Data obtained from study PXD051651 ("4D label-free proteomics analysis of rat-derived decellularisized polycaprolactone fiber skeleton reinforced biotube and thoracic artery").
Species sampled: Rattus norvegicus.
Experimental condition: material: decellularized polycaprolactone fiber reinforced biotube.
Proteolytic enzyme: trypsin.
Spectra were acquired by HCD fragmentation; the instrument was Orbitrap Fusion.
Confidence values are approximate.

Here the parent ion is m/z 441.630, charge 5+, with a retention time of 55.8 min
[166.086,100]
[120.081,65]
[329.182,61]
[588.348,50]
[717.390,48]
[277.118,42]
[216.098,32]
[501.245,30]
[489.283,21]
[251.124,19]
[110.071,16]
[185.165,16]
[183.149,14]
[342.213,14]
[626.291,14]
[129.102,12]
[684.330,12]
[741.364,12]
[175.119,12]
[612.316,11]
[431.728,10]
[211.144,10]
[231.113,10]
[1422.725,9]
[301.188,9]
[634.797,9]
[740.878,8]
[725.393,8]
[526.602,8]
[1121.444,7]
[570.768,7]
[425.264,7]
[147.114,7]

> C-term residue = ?
That is arginine (R).

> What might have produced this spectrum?
VLLDGEPLVQYDHHYLHR (almost certain, 99%)

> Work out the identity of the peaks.
175.119 (y1), 425.264 (y3), 725.393 (y5), 431.728 (y6 2+), 570.768 (y8 2+), 634.797 (y9 2+), 684.330 (y10 2+), 740.878 (y11 2+), 526.602 (y12 3+), 626.291 (y9-NH3 2+), 185.165 (a2), 110.071 (H immonium)